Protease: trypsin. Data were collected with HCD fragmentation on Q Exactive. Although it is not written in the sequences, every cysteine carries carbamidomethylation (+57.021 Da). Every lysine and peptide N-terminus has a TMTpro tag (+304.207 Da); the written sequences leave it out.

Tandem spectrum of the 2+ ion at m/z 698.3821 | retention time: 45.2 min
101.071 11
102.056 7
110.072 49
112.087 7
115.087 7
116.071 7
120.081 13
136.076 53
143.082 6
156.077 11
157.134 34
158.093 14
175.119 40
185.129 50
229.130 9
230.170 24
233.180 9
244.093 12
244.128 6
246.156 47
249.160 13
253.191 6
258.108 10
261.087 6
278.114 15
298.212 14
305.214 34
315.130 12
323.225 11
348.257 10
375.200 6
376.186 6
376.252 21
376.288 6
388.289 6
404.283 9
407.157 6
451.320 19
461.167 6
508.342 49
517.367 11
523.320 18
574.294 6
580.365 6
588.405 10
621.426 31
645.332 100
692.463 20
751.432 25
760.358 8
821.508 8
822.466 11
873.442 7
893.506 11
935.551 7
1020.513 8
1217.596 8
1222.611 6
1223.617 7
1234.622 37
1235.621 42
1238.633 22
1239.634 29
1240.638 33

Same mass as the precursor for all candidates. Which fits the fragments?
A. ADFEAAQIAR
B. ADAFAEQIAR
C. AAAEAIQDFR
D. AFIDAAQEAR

Option D: AFIDAAQEAR.

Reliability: firm
Explained peaks:
y6 645.33
y2 246.16
y1 175.12
cleaved tag 305.21
b4 751.43
b1 376.25
b2 523.32
y1-NH3 158.09
imm(F) 120.08
imm(Q) 101.07
b5 822.47
b6 893.51
int DAA 258.11
a1 348.26
y2-NH3 229.13
y9 1020.51
y7 760.36
imm(E) 102.06
y8 873.44
imm(R-NH3) 112.09
int FID 376.19
y5 574.29
y3 375.20